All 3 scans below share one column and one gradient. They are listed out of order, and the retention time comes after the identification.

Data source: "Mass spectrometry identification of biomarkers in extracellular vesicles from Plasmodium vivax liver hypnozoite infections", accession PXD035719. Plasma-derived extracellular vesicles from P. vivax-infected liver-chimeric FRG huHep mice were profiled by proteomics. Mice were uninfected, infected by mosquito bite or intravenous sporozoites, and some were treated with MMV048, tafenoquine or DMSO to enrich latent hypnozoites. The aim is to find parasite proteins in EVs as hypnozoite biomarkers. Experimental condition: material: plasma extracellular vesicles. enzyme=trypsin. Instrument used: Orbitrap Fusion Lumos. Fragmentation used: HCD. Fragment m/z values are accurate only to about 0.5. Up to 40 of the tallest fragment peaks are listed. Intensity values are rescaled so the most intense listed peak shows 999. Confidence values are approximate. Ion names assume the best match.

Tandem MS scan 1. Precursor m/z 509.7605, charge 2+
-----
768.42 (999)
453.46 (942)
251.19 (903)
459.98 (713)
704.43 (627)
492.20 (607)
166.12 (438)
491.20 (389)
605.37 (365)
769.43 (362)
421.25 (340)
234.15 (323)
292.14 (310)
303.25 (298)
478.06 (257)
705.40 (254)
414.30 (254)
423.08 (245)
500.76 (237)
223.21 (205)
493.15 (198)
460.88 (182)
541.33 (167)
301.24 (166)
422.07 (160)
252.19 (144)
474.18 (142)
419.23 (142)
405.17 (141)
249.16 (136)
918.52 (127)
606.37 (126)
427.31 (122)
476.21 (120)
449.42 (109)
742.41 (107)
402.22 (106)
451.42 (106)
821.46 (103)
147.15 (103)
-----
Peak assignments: 419.23 -> y(3) +PM[+15.9949]R | 605.37 -> y(5) +SV | 303.25 -> y(5) 2+ | 768.42 -> y(6) +Y | 453.46 -> y(7) 2+ +H | 251.19 -> b(2) +IH | 414.30 -> b(3) +Y | 402.22 -> y(3)-NH3 | 223.21 -> a(2) | 500.76 -> precursor-H2O 2+ | 606.37 -> y(5) iso1 | 769.43 -> y(6) iso1
Rank 1: IHYSVPM[+15.9949]R [0.90]; else IHYSVP[+15.9949]MR [0.05]
The fragments leave the site open.
Retention time: 28.2 min

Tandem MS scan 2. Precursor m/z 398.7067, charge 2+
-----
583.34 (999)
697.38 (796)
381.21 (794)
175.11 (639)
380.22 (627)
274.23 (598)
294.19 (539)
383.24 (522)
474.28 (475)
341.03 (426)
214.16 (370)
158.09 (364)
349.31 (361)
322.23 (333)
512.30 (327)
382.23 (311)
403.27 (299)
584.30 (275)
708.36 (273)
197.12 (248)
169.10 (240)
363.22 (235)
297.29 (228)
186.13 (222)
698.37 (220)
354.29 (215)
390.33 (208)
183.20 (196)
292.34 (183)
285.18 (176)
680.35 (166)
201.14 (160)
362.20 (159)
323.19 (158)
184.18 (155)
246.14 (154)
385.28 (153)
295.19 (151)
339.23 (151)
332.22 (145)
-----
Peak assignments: 175.11 -> y(1) +R | 246.14 -> y(2) +A | 383.24 -> y(3) +H | 512.30 -> y(4) +E | 583.34 -> y(5) +A | 292.34 -> y(5) 2+ | 697.38 -> y(6) +N | 349.31 -> y(6) 2+ | 214.16 -> b(2) +VN | 285.18 -> b(3) +A | 680.35 -> y(6)-NH3 | 197.12 -> b(2)-NH3 | 186.13 -> a(2) | 584.30 -> y(5) iso1 | 698.37 -> y(6) iso1
Rank 1: VNAEHAR [0.99]
Retention time: 15.9 min

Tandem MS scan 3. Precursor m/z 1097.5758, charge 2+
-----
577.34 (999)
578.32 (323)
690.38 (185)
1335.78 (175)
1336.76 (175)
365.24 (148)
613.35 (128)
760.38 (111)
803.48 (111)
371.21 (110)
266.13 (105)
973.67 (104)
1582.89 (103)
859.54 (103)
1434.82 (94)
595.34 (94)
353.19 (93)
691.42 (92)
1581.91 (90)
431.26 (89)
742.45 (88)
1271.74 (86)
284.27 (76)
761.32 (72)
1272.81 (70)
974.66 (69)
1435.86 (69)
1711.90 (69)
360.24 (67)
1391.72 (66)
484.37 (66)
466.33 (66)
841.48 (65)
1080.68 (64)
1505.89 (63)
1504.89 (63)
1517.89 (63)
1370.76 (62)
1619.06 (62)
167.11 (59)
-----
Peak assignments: 365.24 -> y(3) +FAK | 577.34 -> y(5) +PD | 690.38 -> y(6) +I | 803.48 -> y(7) +I | 973.67 -> y(9) +GI | 1335.78 -> y(12) +TNM[+15.9949] | 1434.82 -> y(13) +V | 1581.91 -> y(14) +F | 284.27 -> b(3) +PSV | 371.21 -> b(4) +S | 484.37 -> b(5) +L | 613.35 -> b(6) +E | 760.38 -> b(7) +F | 859.54 -> b(8) +V | 1391.72 -> b(13) | 1504.89 -> b(14) +I | 167.11 -> b(2)-H2O | 266.13 -> b(3)-H2O | 353.19 -> b(4)-H2O | 466.33 -> b(5)-H2O | 595.34 -> b(6)-H2O | 742.45 -> b(7)-H2O | 841.48 -> b(8)-H2O | 578.32 -> y(5) iso1 | 691.42 -> y(6) iso1 | 974.66 -> y(9) iso1 | 1336.76 -> y(12) iso1 | 1435.86 -> y(13) iso1 | 1505.89 -> b(14) iso1 | 1582.89 -> y(14) iso1
Rank 1: PSVSLEFVTNM[+15.9949]GIIIPDFAK [0.99]
Retention time: 95.7 min